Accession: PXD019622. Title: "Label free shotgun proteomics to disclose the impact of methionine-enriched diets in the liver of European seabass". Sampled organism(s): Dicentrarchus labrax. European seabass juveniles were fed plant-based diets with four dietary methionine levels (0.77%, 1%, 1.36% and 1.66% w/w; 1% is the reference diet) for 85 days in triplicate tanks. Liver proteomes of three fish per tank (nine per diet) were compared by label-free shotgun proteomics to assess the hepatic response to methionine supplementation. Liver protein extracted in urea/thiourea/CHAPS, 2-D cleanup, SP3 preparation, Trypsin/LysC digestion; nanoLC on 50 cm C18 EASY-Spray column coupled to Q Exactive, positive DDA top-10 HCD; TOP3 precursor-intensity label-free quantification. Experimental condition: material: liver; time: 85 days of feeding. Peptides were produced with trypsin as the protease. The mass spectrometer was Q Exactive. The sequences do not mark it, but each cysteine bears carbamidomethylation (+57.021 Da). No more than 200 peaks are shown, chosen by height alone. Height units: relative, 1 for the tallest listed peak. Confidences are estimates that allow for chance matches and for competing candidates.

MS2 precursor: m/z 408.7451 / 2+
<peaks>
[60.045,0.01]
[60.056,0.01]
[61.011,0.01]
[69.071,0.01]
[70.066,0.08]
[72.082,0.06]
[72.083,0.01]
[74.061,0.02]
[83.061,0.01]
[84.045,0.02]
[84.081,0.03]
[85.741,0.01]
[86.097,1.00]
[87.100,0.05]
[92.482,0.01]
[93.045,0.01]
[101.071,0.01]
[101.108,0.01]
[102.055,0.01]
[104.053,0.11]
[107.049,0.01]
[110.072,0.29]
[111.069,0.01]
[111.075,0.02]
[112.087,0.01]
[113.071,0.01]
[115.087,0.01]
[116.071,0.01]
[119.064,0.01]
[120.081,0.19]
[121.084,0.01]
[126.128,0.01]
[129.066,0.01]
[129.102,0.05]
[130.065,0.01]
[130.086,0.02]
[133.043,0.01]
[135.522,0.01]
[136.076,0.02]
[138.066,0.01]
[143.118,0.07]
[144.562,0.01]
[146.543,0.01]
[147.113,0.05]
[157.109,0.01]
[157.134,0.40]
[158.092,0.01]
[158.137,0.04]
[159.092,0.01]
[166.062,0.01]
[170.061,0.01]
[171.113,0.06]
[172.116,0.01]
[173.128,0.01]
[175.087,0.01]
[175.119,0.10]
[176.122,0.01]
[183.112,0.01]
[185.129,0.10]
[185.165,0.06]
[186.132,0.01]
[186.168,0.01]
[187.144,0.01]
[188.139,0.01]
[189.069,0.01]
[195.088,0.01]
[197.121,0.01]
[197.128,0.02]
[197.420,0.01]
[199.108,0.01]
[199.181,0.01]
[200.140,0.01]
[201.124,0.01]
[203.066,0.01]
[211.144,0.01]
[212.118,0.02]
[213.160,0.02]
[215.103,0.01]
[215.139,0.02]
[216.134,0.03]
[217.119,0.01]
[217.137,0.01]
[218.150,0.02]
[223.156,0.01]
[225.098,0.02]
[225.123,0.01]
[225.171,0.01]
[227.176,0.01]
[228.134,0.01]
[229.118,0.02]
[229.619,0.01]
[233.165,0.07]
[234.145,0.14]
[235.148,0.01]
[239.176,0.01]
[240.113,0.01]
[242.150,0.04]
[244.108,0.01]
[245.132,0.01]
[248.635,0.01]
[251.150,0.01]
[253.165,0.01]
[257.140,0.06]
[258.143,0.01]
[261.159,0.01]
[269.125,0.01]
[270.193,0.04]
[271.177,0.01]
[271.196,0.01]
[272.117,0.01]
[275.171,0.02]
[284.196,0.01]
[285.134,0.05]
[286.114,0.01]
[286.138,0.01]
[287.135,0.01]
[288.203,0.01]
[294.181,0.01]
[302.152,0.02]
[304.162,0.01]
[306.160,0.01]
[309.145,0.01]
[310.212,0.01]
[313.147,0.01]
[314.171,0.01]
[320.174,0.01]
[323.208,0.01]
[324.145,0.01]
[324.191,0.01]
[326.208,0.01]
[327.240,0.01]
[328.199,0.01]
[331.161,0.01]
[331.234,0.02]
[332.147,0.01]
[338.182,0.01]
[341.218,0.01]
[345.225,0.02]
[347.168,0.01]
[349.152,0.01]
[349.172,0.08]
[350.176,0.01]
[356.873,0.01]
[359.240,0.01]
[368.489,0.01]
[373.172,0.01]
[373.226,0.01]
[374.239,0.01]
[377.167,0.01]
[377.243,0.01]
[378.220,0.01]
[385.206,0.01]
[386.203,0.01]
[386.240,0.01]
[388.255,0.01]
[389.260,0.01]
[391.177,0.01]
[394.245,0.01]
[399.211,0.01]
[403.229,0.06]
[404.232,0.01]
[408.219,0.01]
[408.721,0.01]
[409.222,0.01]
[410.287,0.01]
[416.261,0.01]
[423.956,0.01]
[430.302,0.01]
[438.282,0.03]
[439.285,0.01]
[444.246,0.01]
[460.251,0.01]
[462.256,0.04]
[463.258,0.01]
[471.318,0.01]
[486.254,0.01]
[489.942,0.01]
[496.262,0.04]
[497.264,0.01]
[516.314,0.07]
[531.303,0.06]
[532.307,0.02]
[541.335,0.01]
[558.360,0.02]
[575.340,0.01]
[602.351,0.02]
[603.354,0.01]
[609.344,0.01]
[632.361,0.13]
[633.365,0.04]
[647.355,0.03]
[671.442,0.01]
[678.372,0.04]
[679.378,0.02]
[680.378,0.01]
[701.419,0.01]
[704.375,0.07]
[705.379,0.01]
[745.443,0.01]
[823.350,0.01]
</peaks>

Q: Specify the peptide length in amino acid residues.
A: Peptide length = 8 residues.

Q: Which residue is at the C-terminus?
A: That is lysine (K).

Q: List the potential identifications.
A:
  ALGLIDSK: confident

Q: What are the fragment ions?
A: 86.097: L/I immonium | 157.134: a2 | 234.145: y2 | 632.361: y6 | 185.129: b2 | 349.172: y3 | 143.118: LG-CO internal | 171.113: LG internal | 147.113: y1 | 129.102: y1-H2O | 87.100: L/I immonium isotope | 633.365: y6 isotope | 242.150: b3 | 462.256: y4 | 158.137: a2 isotope | 84.081: K-NH3 immonium | 216.134: y2-H2O | 130.086: y1-NH3 | 229.118: ID internal | 201.124: ID-CO internal | 199.181: LI-CO internal | 284.196: LGL internal | 235.148: y2 isotope | 444.246: y4-H2O | 350.176: y3 isotope | 575.340: y5 | 463.258: y4 isotope | 186.132: b2 isotope | 331.161: y3-H2O | 172.116: LG internal isotope | 60.045: S immonium | 745.443: y7 | 203.066: DS internal | 101.108: K immonium | 332.147: y3-NH3 | 373.226: y7²⁺ | 227.176: LI internal | 217.119: y2-NH3

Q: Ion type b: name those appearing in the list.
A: b2 and b3.

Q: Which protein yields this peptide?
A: Vinculin (VCL, E6ZHG1), residues 281 to 288 (shared; other genes: 1).

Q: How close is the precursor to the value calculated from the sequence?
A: Using the theoretical m/z of 408.7449, one obtains an error of +0.5 ppm.

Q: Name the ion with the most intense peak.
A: m/z 86.097, ion L/I immonium, the immonium ion of leucine or isoleucine.